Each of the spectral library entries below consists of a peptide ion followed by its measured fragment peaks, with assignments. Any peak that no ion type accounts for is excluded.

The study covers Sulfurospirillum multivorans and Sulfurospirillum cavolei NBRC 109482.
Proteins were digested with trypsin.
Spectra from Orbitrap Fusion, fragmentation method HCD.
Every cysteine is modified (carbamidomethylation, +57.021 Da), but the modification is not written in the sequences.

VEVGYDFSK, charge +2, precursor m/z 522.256
120.081|568 <imm. F>
129.102|555 <y1-H2O>
136.076|645 <imm. Y>
147.113|515 <y1>
157.097|204 <internal VG>
193.097|309 <internal GY-CO>
201.123|9424 <a2>
211.108|220 <b2-H2O>
216.134|293 <y2-H2O>
221.092|242 <internal GY>
229.118|8779 <b2>
234.145|1237 <y2>
235.108|226 <internal FS>
279.097|209 <internal YD>
328.187|211 <b3>
336.119|1141 <internal GYD>
381.213|2312 <y3>
435.187|738 <internal VGYD>
483.188|340 <internal GYDF>
496.240|1741 <y4>
659.304|1240 <y5>
698.315|232 <y6-H2O>
716.325|6958 <y6>
797.383|411 <y7-H2O>
815.394|10000 <y7>
926.426|983 <y8-H2O>
944.437|2466 <y8>
Reliability: 99%

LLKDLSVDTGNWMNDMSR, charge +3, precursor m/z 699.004
159.092|6230 <imm. W>
175.119|1292 <y1>
199.181|2668 <a2>
201.124|659 <internal LS>
217.082|580 <internal DT>
227.176|950 <b2>
229.119|559 <internal DL>
262.151|1232 <y2>
273.120|447 <internal TGN>
357.214|620 <internal LKD>
393.192|3035 <y3>
461.682|522 <y7-NH3++>
470.298|994 <b4>
508.219|2236 <y4>
583.383|1061 <b5>
597.739|707 <y10-NH3++>
605.236|735 <y5-NH3>
622.263|9219 <y5>
670.415|870 <b6>
748.303|452 <y13-NH3++>
753.304|10000 <y6>
769.484|806 <b7>
862.358|451 <y15-NH3++>
884.511|1010 <b8>
926.406|434 <y16-NH3++>
939.383|3389 <y7>
1053.427|1108 <y8>
1093.421|720 <y9-NH3>
1110.448|1100 <y9>
1156.623|1364 <b11>
Reliability: 99%

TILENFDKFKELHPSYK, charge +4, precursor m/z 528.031
129.102|1527 <y1-H2O>
130.086|347 <y1-NH3>
147.113|575 <y1>
187.144|10000 <a2>
215.139|3462 <b2>
243.134|1278 <internal LE>
310.176|438 <y2>
357.177|295 <internal LEN>
397.209|304 <y3>
476.251|293 <y4-H2O>
494.262|2617 <y4>
551.620|384 <y13+++>
594.634|453 <y14+++>
631.321|427 <y5>
632.329|2236 <y15+++>
638.857|455 <y10++>
696.371|443 <y11++>
744.406|322 <y6>
769.906|630 <y12++>
818.419|452 <y13-NH3++>
826.927|2313 <y13++>
873.449|515 <y7>
882.443|480 <y14-H2O++>
882.942|625 <y14-NH3++>
891.448|1440 <y14++>
1001.543|271 <y8>
1148.612|286 <y9>
Reliability: 99%